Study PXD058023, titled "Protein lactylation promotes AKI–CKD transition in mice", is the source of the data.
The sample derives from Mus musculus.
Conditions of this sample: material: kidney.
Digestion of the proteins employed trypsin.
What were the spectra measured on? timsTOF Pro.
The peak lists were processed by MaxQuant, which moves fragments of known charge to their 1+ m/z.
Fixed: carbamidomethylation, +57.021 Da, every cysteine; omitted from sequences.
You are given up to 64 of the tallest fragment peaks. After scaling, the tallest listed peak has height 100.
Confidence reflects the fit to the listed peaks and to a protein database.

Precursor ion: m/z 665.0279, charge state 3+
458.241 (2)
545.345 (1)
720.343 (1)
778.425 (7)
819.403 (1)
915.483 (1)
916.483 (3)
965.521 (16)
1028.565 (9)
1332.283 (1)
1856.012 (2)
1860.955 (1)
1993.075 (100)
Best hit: HDWLILHIPDAHLWVK
Confidence: 90%
Next best: none
Formula: C97H141N25O21
Calculated monoisotopic mass: 1992.0734 Da
Mass error: -5.8 ppm
Matched intensity: 96%
Taxon: Mus musculus
Measured neutral mass: 1992.062 Da
Identified fragments:
458.241 (2) = b7++
545.345 (1) = y4+
720.343 (1) = internal PDAHLW
778.425 (7) = b6+
819.403 (1) = unassigned
915.483 (1) = b7+
916.483 (3) = unassigned
965.521 (16) = y8+
1028.565 (9) = b8+
1332.283 (1) = unassigned
1856.012 (2) = y15+
1860.955 (1) = unassigned
1993.075 (100) = precursor+